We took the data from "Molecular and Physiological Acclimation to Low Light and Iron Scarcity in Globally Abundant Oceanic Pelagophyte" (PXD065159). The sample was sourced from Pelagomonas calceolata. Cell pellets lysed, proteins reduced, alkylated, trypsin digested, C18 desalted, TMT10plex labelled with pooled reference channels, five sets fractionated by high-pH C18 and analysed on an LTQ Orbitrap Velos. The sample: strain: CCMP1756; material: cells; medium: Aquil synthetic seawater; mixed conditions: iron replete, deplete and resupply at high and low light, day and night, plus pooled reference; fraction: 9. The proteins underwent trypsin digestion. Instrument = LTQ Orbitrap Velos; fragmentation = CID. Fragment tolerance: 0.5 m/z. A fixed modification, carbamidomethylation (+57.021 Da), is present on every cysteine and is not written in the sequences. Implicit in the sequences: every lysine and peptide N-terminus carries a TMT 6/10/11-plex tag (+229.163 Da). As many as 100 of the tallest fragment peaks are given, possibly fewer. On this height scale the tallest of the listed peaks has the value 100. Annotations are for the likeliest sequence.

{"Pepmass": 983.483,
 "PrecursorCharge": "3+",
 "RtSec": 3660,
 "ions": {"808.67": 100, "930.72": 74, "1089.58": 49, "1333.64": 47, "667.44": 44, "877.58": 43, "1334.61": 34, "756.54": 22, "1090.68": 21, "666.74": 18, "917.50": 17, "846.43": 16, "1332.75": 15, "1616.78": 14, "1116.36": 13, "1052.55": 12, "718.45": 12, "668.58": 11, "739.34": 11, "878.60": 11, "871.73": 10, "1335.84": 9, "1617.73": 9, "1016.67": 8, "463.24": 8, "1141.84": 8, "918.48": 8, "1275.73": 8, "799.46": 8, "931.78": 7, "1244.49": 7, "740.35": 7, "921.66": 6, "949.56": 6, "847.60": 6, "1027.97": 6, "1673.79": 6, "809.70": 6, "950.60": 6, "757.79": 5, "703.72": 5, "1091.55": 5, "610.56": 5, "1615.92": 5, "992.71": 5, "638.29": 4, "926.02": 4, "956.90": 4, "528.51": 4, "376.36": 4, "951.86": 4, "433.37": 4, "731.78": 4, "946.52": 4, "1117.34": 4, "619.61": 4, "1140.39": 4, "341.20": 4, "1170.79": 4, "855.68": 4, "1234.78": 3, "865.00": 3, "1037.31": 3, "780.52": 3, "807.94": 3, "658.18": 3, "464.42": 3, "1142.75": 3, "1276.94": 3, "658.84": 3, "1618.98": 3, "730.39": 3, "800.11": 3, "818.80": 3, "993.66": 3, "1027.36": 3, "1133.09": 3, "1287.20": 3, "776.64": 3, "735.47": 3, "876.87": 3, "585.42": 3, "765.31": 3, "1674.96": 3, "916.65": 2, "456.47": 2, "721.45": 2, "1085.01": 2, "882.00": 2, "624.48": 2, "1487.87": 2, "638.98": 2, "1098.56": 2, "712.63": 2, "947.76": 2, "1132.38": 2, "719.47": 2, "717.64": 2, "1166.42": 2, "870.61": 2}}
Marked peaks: 376.36 y1 | 463.24 y2 | 464.42 y2 iso1 | 610.56 y3 | 667.44 y4 | 668.58 y4 iso1 | 718.45 b6 | 719.47 b6 iso1 | 780.52 y5 | 808.67 y13++ | 846.43 b7 | 847.60 b7 iso1 | 877.58 y6 | 878.60 y6 iso1 | 882.00 y14++ | 917.50 b8 | 918.48 b8 iso1 | 930.72 y15++ | 992.71 y7 | 993.66 y7 iso1 | 1016.67 y17++ | 1085.01 b20++ | 1089.58 b10 | 1090.68 b10 iso1 | 1116.36 y19++ | 1141.84 b21++ | 1275.73 y9 | 1287.20 b24++ | 1332.75 y10 | 1333.64 b12 | 1334.61 b12 iso1 | 1487.87 b14 | 1615.92 y13 | 1616.78 b15 | 1617.73 b15 iso1 | 1673.79 b16 | 1674.96 b16 iso1
Best match: GMSGGVQAGDPM[Oxidation]PGEGPWDPIGFSK [0.99]
Modifications: oxidation on M12; Theoretical neutral mass: 2947.4250 Da; Bond coverage: 16 of 24; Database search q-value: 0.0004; From protein: Plastid light harvesting protein (PECAL_4P03000, A0A8J2WLZ0); Location: 39-63; Observed mass: 2947.427 Da; Order taken from the database: G1-V6, G9-D10, P13-G14, P17-W18